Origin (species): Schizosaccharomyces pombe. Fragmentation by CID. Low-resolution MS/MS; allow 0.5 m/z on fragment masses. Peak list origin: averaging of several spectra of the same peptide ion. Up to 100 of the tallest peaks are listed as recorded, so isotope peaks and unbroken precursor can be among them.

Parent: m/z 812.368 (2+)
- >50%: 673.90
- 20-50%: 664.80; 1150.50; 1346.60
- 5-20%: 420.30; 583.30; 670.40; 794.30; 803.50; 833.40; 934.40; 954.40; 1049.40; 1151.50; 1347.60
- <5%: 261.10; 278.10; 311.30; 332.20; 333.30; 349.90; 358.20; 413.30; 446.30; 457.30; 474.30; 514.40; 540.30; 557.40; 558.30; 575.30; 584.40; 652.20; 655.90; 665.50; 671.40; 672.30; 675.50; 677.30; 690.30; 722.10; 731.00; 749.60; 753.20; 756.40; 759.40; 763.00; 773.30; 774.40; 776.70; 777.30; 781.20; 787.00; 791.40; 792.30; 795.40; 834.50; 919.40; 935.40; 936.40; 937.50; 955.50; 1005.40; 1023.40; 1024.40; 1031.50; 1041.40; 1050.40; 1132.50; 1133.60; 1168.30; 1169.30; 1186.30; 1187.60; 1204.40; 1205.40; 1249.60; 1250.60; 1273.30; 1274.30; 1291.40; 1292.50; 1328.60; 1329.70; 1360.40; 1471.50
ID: YNPVTDTYSYSSAR (confidence 99%)
Mods: none | Chemical formula: C71H102N18O26 | Calculated monoisotopic mass: 1622.7213 Da | Explained intensity: 79%
Ion assignments: 673.90 y12++, 1346.60 y12+, 1150.50 y10+, 664.80 y12-H2O++, 670.40 y6+, 1049.40 y9+, 833.40 y7+, 934.40 y8+, 1347.60 y12+ M+1, 583.30 y5+, 803.50 precursor-H2O++, 1151.50 y10+ M+1, 420.30 y4+, 954.40 b8+, 791.40 b7+, 278.10 b2+, 474.30 b4+, 1132.50 y10-H2O+, 936.40 b8-H2O+, 333.30 y3+, 1050.40 y9+ M+1, 558.30 b5-NH3+, 792.30 b7+ M+1, 1249.60 y11+, 1041.40 b9+, 1328.60 y12-H2O+, 575.30 b5+, 690.30 b6+, 935.40 y8+ M+1, 671.40 y6+ M+1, 1204.40 b10+, 773.30 b7-H2O+, 1031.50 y9-H2O+, 834.50 y7+ M+1, 457.30 b4-NH3+, 731.00 y13++, 584.40 y5+ M+1, 955.50 b8+ M+1, 1133.60 y10-H2O+ M+1, 1205.40 b10+ M+1, 1250.60 y11+ M+1